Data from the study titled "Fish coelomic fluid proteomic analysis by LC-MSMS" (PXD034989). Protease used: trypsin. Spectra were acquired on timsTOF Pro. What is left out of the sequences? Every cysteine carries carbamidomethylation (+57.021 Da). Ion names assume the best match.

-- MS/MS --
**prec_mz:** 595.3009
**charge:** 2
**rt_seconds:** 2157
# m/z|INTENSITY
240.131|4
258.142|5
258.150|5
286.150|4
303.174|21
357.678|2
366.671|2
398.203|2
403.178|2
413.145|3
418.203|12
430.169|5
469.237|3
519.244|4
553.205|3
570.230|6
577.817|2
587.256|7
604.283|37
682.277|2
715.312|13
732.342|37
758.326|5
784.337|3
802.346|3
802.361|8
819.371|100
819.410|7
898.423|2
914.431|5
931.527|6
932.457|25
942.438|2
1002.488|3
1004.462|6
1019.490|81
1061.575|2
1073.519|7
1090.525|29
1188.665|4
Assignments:
b3-H2O+: 240.131
b3+: 258.142
y2-NH3+: 286.150
y2+: 303.174
y5++: 366.671
y3+: 418.203
int QWD: 430.169
y4-NH3+: 587.256
y4+: 604.283
y5-NH3+: 715.312
y5+: 732.342
y6-NH3+: 802.346
y6+: 819.371
y7+: 932.457
y8+: 1019.490
y9+: 1090.525
Candidates: {"VASLSQWDQR": "very strong"}
Theoretical neutral mass: 1188.5887 Da; Matched intensity: 80%; Bond coverage: 8 of 9; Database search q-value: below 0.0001; Measured neutral mass: 1188.587 Da; Order not fixed by the main ion series: Q9-R10